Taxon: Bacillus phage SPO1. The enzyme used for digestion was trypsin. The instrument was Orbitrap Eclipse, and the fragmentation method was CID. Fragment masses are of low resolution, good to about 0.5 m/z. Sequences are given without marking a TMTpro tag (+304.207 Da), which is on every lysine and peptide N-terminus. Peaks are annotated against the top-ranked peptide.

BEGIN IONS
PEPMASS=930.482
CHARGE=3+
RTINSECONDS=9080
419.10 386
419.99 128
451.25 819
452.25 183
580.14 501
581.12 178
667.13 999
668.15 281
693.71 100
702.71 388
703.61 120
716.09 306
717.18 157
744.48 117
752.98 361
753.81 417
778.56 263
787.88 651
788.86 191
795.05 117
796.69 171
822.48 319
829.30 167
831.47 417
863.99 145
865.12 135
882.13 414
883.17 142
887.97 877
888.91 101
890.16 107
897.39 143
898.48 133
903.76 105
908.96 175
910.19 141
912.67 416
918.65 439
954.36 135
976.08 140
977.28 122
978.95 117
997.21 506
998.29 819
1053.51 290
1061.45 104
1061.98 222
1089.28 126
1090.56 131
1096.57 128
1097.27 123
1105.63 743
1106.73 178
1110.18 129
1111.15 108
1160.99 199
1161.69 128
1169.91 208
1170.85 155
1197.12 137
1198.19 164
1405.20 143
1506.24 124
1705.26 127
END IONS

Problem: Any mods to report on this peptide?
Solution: Yes, it carries oxidation on M6.

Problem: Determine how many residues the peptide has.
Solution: 20 residues in total.

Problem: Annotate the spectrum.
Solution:
ion	m/z
b1	419.10
b1 isotope	419.99
y1	451.25
y1 isotope	452.25
y2	580.14
y2 isotope	581.12
y3	667.13
y3 isotope	668.15
b10-H2O^2 or y10^2	693.71
b10^2	702.71
b4	716.09
b4 isotope	717.18
b11^2	753.81
b12-H2O^2	787.88
y4	795.05
b12^2	796.69
b5	829.30
b13-H2O^2	831.47
y5	882.13
y5 isotope	883.17
b14-H2O^2	887.97
b15^2	954.36
y6	997.21
b16^2	998.29
b17^2	1061.98
b7	1089.28
b18-H2O^2	1096.57
b18^2	1105.63
y7	1110.18
y7 isotope	1111.15
b19-H2O^2	1160.99
b19^2	1169.91

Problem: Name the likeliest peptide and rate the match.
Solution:
1. NPSILM(ox)LDEATSSLDSQSEK (0.99)

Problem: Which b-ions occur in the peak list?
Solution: b1, b4, b5, b7, b10, b11, b12, b15, b16, b17, b18 and b19.

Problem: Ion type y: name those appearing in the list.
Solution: y1, y2, y3, y4, y5, y6 and y7.